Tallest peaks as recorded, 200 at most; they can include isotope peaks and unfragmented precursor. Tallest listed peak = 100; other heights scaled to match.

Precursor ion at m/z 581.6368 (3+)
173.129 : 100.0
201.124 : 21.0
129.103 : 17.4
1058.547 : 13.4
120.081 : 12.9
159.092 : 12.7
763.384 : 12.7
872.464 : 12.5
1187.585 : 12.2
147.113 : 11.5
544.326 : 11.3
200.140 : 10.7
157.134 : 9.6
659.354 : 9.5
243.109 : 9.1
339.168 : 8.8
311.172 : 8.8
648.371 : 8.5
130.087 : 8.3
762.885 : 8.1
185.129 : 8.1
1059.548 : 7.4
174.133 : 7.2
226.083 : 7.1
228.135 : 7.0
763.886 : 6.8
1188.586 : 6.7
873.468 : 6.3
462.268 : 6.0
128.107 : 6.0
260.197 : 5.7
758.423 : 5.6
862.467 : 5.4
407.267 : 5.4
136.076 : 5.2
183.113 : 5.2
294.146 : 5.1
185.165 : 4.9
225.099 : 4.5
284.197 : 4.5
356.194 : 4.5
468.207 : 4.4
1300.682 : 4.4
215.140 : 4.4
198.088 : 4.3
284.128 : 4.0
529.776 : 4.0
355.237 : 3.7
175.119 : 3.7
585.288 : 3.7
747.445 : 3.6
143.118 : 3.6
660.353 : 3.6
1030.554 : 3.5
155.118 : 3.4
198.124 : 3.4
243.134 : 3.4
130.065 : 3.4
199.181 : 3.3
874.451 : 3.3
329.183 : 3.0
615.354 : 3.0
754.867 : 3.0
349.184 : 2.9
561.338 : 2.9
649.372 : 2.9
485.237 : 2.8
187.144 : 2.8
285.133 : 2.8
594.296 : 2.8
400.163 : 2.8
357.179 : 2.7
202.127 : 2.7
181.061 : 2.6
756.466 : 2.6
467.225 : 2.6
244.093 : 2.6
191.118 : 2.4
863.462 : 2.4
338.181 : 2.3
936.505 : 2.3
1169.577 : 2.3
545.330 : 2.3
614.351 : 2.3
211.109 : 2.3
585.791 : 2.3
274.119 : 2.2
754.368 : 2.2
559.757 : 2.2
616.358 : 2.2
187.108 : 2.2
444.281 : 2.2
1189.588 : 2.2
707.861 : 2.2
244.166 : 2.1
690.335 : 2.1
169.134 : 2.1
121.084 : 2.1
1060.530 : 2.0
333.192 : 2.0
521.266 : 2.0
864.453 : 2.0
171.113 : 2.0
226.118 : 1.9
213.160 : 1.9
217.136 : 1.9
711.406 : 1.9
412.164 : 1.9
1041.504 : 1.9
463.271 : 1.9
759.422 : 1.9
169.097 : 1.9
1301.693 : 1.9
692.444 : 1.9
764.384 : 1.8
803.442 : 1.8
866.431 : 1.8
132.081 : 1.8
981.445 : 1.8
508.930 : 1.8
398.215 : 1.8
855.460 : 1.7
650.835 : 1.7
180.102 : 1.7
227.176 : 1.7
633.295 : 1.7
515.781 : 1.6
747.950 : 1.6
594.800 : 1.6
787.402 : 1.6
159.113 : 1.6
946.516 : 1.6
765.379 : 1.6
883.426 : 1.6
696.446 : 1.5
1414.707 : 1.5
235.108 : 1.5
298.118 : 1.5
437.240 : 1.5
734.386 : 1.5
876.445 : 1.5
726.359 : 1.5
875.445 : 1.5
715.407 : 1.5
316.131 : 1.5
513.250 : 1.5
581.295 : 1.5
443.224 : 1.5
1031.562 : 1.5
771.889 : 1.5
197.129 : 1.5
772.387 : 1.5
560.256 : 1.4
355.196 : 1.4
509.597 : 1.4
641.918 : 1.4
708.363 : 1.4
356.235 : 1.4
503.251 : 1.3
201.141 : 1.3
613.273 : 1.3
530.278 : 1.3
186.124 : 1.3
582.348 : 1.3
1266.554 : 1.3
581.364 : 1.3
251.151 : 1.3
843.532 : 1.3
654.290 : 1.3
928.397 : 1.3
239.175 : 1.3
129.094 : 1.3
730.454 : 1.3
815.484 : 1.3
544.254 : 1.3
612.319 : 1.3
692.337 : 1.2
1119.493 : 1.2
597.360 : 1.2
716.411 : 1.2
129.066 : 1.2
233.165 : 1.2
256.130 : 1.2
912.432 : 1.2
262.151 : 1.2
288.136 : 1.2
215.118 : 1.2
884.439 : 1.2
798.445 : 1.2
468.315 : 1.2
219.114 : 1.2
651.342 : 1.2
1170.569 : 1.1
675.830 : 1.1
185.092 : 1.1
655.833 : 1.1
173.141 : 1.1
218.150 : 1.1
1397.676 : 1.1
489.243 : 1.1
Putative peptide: TVQNIEWNVDHFLK, confident, 99%
Mods: none
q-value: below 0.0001
Order taken from the database: T1-V2
Fragment matches: 120.081 imm. F; 121.084 imm. F 13C; 129.103 y1-H2O; 130.087 y1-NH3; 147.113 y1; 159.092 imm. W; 173.129 a2; 174.133 a2 13C; 183.113 b2-H2O; 200.140 internal-VQ-CO; 201.124 b2; 201.141 internal-VQ-CO 13C; 202.127 b2 13C; 215.140 internal-IE-CO; 228.135 internal-VQ; 243.109 internal-QN; 243.134 internal-IE; 260.197 y2; 285.133 internal-HF; 288.136 internal-EW-CO; 298.118 internal-EW-H2O; 311.172 b3-H2O; 316.131 internal-EW; 329.183 b3; 339.168 internal-NIE-H2O; 356.194 internal-QNI; 357.179 internal-NIE; 400.163 internal-DHF; 407.267 y3; 443.224 b4; 485.237 internal-QNIE; 513.250 internal-DHFL; 521.266 y8-NH3²⁺; 529.776 y8²⁺; 530.278 y8²⁺ 13C; 544.326 y4; 545.330 y4 13C; 585.288 y9-H2O²⁺; 585.791 y9-H2O²⁺ 13C; 594.296 y9²⁺; 594.800 y9²⁺ 13C; 650.835 y10²⁺; 651.342 y10²⁺ 13C; 659.354 y5; 660.353 y5 13C; 707.861 y11²⁺; 708.363 y11²⁺ 13C; 758.423 y6; 759.422 y6 13C; 762.885 y12-H2O²⁺; 763.384 y12-NH3²⁺; 763.886 y12-NH3²⁺ 13C; 764.384 y12-NH3²⁺ 13C2; 771.889 y12²⁺; 772.387 y12²⁺ 13C; 872.464 y7; 873.468 y7 13C; 1058.547 y8; 1059.548 y8 13C; 1169.577 y9-H2O; 1187.585 y9; 1188.586 y9 13C; 1189.588 y9 13C2; 1300.682 y10; 1301.693 y10 13C; 1397.676 y11-NH3; 1414.707 y11
Looks chimeric with: AIVAIENPADVSVISSR (3+), giving 175.119 y1; 185.129 b2; 262.151 y2; 284.197 b3; 349.184 y3; 355.237 b4; 462.268 y4; 561.338 y5; 597.360 b6; 648.371 y6; 711.406 b7; 862.467 y8; 1030.554 y10

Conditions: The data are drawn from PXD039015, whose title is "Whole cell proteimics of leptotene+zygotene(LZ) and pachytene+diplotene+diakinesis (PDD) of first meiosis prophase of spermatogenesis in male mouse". Taxon: Mus musculus. Proteins were proteolysed with trypsin. Peptides were fragmented with HCD and the spectra were recorded on Q Exactive Plus.